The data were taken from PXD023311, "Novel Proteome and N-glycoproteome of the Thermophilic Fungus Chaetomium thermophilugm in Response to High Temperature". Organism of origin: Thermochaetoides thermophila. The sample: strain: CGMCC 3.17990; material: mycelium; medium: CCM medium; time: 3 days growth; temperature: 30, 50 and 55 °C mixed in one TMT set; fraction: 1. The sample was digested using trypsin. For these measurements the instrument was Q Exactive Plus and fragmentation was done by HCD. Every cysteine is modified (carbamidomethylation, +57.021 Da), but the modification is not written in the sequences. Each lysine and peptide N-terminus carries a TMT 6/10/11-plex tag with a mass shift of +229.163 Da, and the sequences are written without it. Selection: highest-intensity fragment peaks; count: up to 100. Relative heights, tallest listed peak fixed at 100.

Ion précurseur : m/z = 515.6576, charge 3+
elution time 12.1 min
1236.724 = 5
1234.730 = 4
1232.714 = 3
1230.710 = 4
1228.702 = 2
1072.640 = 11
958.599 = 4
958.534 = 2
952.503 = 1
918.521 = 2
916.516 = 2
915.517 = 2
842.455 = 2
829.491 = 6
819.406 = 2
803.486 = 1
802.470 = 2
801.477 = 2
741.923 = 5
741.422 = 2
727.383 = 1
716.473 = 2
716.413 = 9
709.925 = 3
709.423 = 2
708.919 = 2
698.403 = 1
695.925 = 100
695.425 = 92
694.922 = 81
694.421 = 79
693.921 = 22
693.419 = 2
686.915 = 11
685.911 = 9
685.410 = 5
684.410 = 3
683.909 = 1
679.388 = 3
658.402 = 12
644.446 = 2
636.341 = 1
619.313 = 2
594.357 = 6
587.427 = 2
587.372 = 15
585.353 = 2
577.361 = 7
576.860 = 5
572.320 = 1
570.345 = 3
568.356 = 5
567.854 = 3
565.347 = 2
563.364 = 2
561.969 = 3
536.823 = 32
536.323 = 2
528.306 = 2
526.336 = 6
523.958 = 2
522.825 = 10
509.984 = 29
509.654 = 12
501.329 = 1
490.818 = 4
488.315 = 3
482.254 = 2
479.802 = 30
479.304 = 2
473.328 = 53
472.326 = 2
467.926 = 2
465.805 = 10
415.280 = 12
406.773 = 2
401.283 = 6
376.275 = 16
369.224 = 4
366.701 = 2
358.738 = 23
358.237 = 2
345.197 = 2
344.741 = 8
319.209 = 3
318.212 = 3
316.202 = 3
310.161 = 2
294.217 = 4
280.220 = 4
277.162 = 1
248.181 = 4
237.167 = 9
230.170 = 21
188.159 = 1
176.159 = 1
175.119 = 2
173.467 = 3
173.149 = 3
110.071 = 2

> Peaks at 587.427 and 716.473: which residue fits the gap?
The peaks are 129.046 apart, matching glutamate (E) with residue mass 129.043.

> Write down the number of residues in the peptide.
It contains 7 residues.

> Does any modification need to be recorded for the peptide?
No, none to report.

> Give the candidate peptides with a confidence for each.
KELENPK
Confidence: 0.99

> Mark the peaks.
ion	m/z
y1	376.275
y2	473.328
y2^2	237.167
y3	587.372
y4	716.413
y5	829.491
y6	958.534
b1	587.427
b1^2	294.217
b2	716.473
b2^2	358.738
b3^2	415.280
b4	958.599
b4^2	479.802
b5	1072.640
b5^2	536.823
b6^2	585.353
y3-NH3	570.345
y4-H2O	698.403
b5-NH3^2	528.306
p-H2O^3	509.654
p-NH3^3	509.984
intact tag	230.170

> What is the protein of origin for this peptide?
ATP synthase subunit 4 (CTHT_0003360, G0RZL3, Chaetomium thermophilum), residues 218 to 224.